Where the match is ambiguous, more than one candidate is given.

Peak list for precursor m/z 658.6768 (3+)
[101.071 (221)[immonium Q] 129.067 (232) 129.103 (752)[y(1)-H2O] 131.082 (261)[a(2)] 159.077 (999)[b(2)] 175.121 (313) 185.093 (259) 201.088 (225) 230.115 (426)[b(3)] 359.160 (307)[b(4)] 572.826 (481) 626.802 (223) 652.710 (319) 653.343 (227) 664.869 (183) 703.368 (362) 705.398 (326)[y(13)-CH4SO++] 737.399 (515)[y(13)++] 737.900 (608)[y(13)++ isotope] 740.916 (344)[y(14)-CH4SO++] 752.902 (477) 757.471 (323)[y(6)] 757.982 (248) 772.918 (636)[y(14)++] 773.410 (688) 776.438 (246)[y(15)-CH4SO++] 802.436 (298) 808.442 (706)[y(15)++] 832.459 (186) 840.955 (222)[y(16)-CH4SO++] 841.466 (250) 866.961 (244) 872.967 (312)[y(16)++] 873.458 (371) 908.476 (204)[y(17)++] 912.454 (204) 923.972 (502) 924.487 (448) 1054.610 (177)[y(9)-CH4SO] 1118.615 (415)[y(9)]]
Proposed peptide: TGAEAAGAQVDM[Oxidation]VNLNRLK
Confidence: 90%
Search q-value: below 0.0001
Source protein: NADPH-dependent FMN reductase (DEACI_0881, A0A8S0W6Y0)
Protein's organism: Acididesulfobacillus acetoxydans
Observed mass: 1973.009 Da
Order not fixed by the main ion series: T1-G2, G7-V10, D11-V13, N14-K19

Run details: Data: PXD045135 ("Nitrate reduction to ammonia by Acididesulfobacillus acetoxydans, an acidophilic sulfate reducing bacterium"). Taxon: Acididesulfobacillus acetoxydans. Acididesulfobacillus acetoxydans, an acidophilic sulfate reducer, was grown with nitrate or sulfate as electron acceptor to find enzymes of dissimilatory nitrate reduction to ammonium. Comparative proteomics of four biological replicates per condition was performed. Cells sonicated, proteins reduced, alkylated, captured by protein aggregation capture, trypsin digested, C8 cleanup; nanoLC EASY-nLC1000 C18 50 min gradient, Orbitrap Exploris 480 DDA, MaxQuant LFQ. Recorded for this sample: strain: DSM 29876; material: cells; medium: anoxic basal medium with glycerol and yeast extract; time: mid-exponential phase; treatment: sulfate as electron acceptor (20 mM sulfate). Digested with trypsin. The spectra come from Orbitrap Exploris 480, and fragmentation was by HCD.